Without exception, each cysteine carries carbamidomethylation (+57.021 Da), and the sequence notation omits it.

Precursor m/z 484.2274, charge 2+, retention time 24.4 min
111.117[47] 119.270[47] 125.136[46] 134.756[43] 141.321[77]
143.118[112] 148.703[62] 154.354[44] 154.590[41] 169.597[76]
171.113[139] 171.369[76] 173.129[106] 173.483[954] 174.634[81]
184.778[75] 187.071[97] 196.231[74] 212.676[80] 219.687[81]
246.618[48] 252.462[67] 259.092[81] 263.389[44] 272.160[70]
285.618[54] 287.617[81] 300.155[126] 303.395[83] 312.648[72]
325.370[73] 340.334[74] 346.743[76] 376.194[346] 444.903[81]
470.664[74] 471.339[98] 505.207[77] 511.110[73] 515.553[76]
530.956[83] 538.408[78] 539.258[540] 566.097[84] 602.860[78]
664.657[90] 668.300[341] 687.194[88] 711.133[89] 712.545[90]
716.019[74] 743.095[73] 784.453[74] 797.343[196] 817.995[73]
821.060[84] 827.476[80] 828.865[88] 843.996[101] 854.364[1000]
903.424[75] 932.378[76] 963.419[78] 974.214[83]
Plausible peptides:
- IGEEYGSGR | 99%
Calculated mass: 966.4407 Da; Precursor error: -0.4 ppm; Share of listed intensity explained: 37%; Backbone bonds with an ion: 5 of 8; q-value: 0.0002; Protein match: Tryptophan--tRNA ligase, cytoplasmic (CHLRE_12g522350v5, A8J5U1); Location: 350-358; Precursor neutral mass: 966.440 Da
Peak labels: a2 (143.118), b2 (171.113), a3 (272.160), b3 (300.155), y4 (376.194), y5 (539.258), y6 (668.300), y7 (797.343), y8 (854.364)

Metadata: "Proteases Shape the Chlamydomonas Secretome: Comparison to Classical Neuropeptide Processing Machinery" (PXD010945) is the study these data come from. The sample was taken from Chlamydomonas reinhardtii. The protease used was trypsin. Instrument: Orbitrap Fusion, HCD.